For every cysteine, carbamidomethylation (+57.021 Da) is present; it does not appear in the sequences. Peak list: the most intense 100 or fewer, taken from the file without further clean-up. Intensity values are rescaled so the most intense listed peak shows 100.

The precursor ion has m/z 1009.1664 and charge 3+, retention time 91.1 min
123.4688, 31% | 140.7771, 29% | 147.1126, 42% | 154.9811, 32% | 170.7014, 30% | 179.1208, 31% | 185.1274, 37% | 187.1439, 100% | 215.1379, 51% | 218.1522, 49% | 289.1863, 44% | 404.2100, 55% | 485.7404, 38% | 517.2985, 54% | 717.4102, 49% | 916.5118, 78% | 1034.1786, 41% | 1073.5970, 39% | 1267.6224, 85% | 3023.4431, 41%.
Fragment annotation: 187.1439: a(2) | 1267.6224: b(12) | 916.5118: y(9) | 404.2100: y(4) | 517.2985: y(5) | 215.1379: b(2) | 218.1522: y(2) | 717.4102: y(7) | 289.1863: y(3) | 147.1126: y(1) | 185.1274: int(LA)
Leading candidate: TLTDESLHDLAALVDDDEGVAQSIIDAAK [0.90]
Mods: none | Elemental formula: C128H209N33O51 | Calculated mass: 3024.4775 Da | Bond coverage: 9 of 28 | Taxon: Aspergillus fumigatus | Precursor neutral mass: 3024.477 Da

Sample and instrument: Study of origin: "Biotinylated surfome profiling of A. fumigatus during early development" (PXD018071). Sampled organism(s): Aspergillus fumigatus CEA10. The sample: strain: CEA10; extract: SDS buffer extract. enzyme=trypsin. Acquisition was done on Q Exactive HF.